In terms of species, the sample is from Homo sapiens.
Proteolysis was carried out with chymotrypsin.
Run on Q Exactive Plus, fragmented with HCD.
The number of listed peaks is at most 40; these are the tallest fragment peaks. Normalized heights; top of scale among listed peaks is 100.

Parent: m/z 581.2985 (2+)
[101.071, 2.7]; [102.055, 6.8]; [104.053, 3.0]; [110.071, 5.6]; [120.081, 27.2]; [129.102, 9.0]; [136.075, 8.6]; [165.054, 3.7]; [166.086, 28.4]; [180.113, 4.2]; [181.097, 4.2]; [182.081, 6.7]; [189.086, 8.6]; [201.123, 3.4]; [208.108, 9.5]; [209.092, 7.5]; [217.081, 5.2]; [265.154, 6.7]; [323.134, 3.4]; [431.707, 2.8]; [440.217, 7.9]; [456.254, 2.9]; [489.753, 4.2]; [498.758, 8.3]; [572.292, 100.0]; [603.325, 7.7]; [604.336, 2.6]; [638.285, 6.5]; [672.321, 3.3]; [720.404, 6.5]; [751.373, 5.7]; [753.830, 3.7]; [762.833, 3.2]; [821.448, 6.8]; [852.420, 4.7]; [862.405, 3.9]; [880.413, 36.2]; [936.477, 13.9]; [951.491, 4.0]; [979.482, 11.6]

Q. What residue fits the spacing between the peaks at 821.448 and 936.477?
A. The gap equals 115.029 and corresponds to aspartate (D), which has a residue mass of 115.027.

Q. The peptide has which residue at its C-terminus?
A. F = phenylalanine.

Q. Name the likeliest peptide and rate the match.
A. {"QPDTGRIEVF": 0.99}

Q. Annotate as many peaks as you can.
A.
- y1, 166.086
- y2, 265.154
- y6, 720.404
- y7, 821.448
- y8, 936.477
- b9²⁺, 498.758
- b2-H2O, 208.108
- b2-NH3, 209.092
- b3-H2O, 323.134
- b6-NH3, 638.285
- b7-NH3, 751.373
- b8-NH3, 880.413
- b8-H2O²⁺, 440.217
- b9-NH3, 979.482
- b9-H2O²⁺, 489.753
- a1, 101.071
- p-H2O²⁺, 572.292
- int. DT-CO, 189.086
- int. DT, 217.081
- int. GRIE, 456.254
- immonium E, 102.055
- immonium F, 120.081

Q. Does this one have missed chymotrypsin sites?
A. Count: 0.

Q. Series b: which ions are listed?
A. b9.

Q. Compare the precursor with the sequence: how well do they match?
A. Since the calculated m/z is 581.2986, the error works out to -0.1 ppm.

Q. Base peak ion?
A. m/z 572.292 is assigned as p-H2O²⁺, that is, the whole peptide after loss of water.